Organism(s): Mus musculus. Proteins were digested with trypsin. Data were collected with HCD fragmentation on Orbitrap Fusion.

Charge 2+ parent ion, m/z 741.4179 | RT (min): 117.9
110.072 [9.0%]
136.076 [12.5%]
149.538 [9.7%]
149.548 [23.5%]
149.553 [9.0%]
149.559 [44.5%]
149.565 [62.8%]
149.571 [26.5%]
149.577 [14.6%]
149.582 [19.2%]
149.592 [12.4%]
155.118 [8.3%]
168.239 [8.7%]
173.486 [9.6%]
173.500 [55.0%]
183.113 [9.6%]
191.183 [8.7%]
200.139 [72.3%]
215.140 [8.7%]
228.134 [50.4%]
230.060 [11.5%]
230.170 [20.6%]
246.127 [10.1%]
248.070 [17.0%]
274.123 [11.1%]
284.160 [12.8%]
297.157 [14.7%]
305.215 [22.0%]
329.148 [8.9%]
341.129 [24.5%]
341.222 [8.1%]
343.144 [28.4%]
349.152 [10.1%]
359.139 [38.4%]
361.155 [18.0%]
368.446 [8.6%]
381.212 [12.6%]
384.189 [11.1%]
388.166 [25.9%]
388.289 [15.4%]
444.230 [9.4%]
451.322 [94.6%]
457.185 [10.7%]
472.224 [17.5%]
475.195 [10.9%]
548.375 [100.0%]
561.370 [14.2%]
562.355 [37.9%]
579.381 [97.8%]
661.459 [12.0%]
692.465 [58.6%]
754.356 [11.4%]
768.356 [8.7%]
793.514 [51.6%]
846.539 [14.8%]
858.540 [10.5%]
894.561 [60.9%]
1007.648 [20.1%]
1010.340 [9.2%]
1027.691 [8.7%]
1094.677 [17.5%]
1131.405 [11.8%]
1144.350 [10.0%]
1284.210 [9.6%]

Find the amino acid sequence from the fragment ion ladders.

In neutral form, the 2+ precursor at m/z 741.4179 has a mass of 1480.821 Da.

y ions read from the C-terminal end; the starting point is water plus a proton (19.018):
y1 451.322: +432.304 = K(+304.21)
y2 579.381: +128.059 = Q
y3 692.465: +113.084 = L/I
y4 793.514: +101.049 = T
y5 894.561: +101.047 = T
y6 1007.648: +113.087 = L/I
y7 1094.677: +87.029 = S
Step from the last y ion to MH+: 387.15 = a gap of unknown composition

The b series goes from the N-terminus, and its starting value is a proton (1.007):
b2 228.134: +227.127 = tentatively A + R, or L/I + N, or Q + V, order unknown
b3 388.166: +160.032 = C(+57.02)
b4 475.195: +87.029 = S

From these steps alone: {227.127}C(+57.02)SLTTLQK(+304.21). Each L may be isoleucine.

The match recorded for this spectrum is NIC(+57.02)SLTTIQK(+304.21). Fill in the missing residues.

NI weighs 227.127, for the gap of 227.127.
Whole peptide: calculated 1480.824 Da, measured 1480.821.

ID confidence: 0.99
Peak assignments: {"y2": 579.381, "y1": 451.322, "a2": 200.139, "y5": 894.561, "y3": 692.465, "y4": 793.514, "b2": 228.134, "y2-NH3": 562.355, "internal IC(+57.02)S-H2O": 343.144, "b3": 388.166, "intact tag": 305.215, "y6": 1007.648, "internal IC(+57.02)S": 361.155, "y7": 1094.677, "internal C(+57.02)S": 248.070, "y2-H2O": 561.370, "internal C(+57.02)S-H2O": 230.060, "internal IC(+57.02)": 274.123, "b4": 475.195, "b4-H2O": 457.185, "internal IC(+57.02)-CO": 246.127, "internal LT": 215.140}